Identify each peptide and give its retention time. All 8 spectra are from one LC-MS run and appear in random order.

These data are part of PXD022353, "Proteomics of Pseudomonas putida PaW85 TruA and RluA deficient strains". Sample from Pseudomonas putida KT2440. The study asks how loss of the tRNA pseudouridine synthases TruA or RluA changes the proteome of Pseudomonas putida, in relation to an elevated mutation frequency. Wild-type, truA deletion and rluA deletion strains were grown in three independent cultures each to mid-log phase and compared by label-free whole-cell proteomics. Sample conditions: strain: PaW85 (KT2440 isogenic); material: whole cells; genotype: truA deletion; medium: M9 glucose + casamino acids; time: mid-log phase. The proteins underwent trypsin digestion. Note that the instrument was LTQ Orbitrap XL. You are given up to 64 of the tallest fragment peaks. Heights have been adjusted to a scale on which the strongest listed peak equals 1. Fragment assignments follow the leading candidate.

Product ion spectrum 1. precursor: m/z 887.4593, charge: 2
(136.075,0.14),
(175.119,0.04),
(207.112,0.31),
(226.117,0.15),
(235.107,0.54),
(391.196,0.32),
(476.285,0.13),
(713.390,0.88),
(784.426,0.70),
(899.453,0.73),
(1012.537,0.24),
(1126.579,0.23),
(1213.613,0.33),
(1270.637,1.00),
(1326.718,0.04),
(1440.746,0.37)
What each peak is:
  136.075 immonium Y
  175.119 y1+
  207.112 a2+
  235.107 b2+
  391.196 b4+
  713.390 y6+
  784.426 y7+
  899.453 y8+
  1012.537 y9+
  1126.579 y10+
  1213.613 y11+
  1270.637 y12+
  1440.746 y14+
Suggested sequence: AYVGLGSNLDAPAEQLR (prob. 0.99)
tR = 149.8 min

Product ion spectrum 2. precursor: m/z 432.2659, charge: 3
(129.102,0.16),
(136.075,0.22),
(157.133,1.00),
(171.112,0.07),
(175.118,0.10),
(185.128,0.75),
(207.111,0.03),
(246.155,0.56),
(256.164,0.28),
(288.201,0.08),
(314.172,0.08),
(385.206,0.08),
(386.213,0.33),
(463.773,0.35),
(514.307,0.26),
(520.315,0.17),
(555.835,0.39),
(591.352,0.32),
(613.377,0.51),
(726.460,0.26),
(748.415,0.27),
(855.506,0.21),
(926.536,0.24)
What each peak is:
  157.133 a2+
  175.118 y1+
  185.128 b2+
  256.164 b3+
  314.172 internal LAE
  385.206 internal ALAE
  386.213 y3+
  463.773 y8++
  514.307 y4+
  520.315 y9++
  555.835 y10++
  591.352 y11++
  613.377 y5+
  726.460 y6+
  855.506 y7+
  926.536 y8+
Suggested sequence: LAALAEIVKPNR (prob. 0.99)
tR = 120.2 min

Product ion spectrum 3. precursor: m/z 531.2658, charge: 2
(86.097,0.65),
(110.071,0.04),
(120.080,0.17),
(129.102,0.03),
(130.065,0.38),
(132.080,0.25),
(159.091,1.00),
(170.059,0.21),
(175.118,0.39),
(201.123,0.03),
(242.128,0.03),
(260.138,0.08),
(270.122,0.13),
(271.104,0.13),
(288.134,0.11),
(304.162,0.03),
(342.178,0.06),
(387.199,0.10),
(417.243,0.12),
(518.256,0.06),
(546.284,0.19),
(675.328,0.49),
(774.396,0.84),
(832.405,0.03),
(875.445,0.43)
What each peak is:
  86.097 immonium L/I
  159.091 immonium W
  175.118 y1+
  201.123 internal TV
  260.138 a2+
  270.122 b2-H2O+
  288.134 b2+
  304.162 y2+
  387.199 b3+
  417.243 y3+
  546.284 y4+
  675.328 y5+
  774.396 y6+
  875.445 y7+
Suggested sequence: WTVEEIER (prob. 0.99)
tR = 127.4 min

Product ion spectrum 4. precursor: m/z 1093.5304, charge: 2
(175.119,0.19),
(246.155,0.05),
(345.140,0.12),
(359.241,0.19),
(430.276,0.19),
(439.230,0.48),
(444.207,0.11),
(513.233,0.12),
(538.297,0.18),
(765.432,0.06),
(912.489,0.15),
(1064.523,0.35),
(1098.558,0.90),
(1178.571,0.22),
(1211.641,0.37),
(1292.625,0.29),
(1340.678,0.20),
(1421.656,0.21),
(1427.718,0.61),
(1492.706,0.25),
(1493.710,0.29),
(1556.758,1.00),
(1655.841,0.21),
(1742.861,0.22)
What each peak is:
  175.119 y1+
  345.140 internal SEQ
  439.230 y3+
  444.207 b4+
  513.233 b5-H2O+
  538.297 y4+
  765.432 y6+
  912.489 y7+
  1098.558 y9+
  1211.641 y10+
  1340.678 y11+
  1421.656 b13+
  1427.718 y12+
  1556.758 y13+
  1655.841 y14+
  1742.861 y15+
Suggested sequence: VSEQSVESELGEFNLVTYR (prob. 0.99)
tR = 208.2 min

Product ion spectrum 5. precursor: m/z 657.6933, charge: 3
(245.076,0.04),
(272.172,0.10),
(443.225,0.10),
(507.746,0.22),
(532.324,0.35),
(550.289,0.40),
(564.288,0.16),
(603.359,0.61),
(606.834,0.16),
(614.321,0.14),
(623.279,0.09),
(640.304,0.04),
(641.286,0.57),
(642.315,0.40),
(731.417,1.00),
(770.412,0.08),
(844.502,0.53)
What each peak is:
  245.076 internal DE
  272.172 y2+
  443.225 b7++
  507.746 b8++
  532.324 y4+
  564.288 b9++
  603.359 y5+
  614.321 a5+
  642.315 b5+
  731.417 y6+
  770.412 b6+
  844.502 y7+
Suggested sequence: ERDQIKDEIIQAFLPR (prob. 0.85); ERDQLKDEIIQAFLPR (prob. 0.10)
I/L variants: identical fragment masses.
tR = 194.7 min

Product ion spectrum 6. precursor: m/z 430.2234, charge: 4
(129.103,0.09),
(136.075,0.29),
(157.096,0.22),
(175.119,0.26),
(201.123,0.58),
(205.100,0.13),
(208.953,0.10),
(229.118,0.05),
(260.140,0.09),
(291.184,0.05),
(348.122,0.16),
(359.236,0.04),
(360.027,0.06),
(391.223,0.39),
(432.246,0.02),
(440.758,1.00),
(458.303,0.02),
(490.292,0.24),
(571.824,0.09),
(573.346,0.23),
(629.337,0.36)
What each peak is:
  136.075 immonium Y
  175.119 y1+
  201.123 a2+
  229.118 b2+
  291.184 y4++
  348.122 internal TMD
  391.223 y6++
  432.246 y7-NH3++
  440.758 y7++
  490.292 y8++
  571.824 y9++
  629.337 y10++
Suggested sequence: DITMDYVVAELHRR (prob. 0.99)
tR = 175.7 min

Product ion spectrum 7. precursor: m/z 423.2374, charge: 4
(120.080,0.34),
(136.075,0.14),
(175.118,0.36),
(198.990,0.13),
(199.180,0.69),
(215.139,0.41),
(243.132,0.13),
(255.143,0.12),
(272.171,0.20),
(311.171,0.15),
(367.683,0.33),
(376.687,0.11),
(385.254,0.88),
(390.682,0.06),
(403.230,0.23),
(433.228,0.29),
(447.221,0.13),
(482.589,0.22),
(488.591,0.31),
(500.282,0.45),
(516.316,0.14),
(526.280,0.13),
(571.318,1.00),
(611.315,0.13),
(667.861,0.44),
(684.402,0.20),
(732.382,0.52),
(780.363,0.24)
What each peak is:
  175.118 y1+
  199.180 a2+
  215.139 internal IE-CO
  243.132 internal IE
  255.143 y2-NH3+
  272.171 y2+
  385.254 y3+
  488.591 y12+++
  500.282 y4+
  526.280 y13+++
  571.318 y5+
  611.315 y10++
  667.861 y11++
  684.402 y6+
  732.382 y12++
Suggested sequence: LIEIERDHLADLPR (prob. 0.99)
tR = 127.4 min

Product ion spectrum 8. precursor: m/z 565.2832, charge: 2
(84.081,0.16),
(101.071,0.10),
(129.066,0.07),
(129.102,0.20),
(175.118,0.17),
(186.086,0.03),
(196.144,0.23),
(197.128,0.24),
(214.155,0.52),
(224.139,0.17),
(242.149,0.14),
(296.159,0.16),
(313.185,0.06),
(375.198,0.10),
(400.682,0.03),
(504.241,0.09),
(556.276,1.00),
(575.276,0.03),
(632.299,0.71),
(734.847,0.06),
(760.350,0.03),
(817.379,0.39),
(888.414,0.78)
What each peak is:
  101.071 a1+
  129.066 internal AG
  175.118 y1+
  186.086 internal GQ
  214.155 a2+
  224.139 b2-H2O+
  242.149 b2+
  296.159 b3-NH3+
  313.185 b3+
  375.198 y3+
  400.682 y8-NH3++
  504.241 y4+
  556.276 precursor-H2O++
  575.276 y5+
  632.299 y6+
  760.350 y7+
  817.379 y8+
  888.414 y9+
Suggested sequence: QLAGQGAEAER (prob. 0.99)
tR = 35.9 min